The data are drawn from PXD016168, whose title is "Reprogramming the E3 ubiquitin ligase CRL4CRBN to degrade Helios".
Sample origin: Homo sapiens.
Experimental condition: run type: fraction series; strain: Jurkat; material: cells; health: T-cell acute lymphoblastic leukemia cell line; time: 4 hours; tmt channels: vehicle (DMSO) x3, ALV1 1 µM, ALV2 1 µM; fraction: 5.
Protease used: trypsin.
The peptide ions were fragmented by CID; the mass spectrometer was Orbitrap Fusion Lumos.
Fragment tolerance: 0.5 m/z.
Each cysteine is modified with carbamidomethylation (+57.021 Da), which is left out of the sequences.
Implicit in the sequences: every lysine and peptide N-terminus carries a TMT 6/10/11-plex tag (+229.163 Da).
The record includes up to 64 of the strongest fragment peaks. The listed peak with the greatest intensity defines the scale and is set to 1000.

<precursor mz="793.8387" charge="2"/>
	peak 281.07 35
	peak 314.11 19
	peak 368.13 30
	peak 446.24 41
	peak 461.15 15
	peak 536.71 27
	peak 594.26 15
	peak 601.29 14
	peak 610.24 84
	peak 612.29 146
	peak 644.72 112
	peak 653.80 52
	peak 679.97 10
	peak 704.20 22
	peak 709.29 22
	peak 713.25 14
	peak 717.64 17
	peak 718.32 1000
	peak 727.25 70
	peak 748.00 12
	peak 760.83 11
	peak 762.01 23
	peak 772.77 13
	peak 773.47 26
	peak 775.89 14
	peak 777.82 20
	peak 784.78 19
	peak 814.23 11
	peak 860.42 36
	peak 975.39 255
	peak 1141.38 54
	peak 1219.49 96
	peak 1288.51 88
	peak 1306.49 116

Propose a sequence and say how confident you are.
{"SEPDDSDPFSFD": "99%"}

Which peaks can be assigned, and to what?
[(281.07, "y2"), (368.13, "y3"), (446.24, "b2"), (594.26, "y5-18"), (612.29, "y5"), (709.29, "y6-18"), (727.25, "y6"), (773.47, "b5"), (860.42, "b6"), (975.39, "b7"), (1141.38, "y10"), (1219.49, "b9"), (1288.51, "b10-18"), (1306.49, "b10")]